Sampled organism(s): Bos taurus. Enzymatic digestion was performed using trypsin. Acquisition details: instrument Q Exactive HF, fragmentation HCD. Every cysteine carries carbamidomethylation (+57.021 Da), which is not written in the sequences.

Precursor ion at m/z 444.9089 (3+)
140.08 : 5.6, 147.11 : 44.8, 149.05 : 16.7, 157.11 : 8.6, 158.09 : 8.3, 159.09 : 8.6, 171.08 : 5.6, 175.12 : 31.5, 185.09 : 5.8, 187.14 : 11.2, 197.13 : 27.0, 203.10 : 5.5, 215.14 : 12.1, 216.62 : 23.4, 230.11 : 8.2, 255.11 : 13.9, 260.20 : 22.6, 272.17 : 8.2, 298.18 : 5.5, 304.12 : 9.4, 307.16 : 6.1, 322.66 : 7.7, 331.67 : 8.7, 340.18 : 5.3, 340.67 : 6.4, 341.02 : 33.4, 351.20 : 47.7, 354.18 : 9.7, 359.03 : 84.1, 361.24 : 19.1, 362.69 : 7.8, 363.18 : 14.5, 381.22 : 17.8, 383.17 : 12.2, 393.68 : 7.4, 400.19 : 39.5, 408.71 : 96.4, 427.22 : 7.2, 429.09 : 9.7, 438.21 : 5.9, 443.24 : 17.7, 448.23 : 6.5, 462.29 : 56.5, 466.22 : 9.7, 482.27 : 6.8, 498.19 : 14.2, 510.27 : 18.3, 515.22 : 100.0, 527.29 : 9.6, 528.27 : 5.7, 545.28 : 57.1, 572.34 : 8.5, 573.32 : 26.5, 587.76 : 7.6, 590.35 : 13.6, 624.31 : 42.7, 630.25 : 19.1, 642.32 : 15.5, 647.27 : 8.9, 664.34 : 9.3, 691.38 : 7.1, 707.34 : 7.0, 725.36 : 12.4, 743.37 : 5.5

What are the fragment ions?
y1 at 147.11, a2 at 215.14, y2 at 260.20, y3 at 361.24, b6-H2O++ at 363.18, b3-H2O at 381.22, REN internal at 400.19, y4 at 462.29, b4-H2O at 510.27, b4 at 528.27, y5-H2O at 572.34, y5-NH3 at 573.32, y5 at 590.35, b5-H2O at 624.31, b5 at 642.32, b6-H2O at 725.36, b6 at 743.37

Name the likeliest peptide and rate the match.
ELRENTQTTIK [very high, 99%]

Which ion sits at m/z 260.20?
m/z 260.20 corresponds to y2, i.e. the last 2 residues (IK), charge 1+.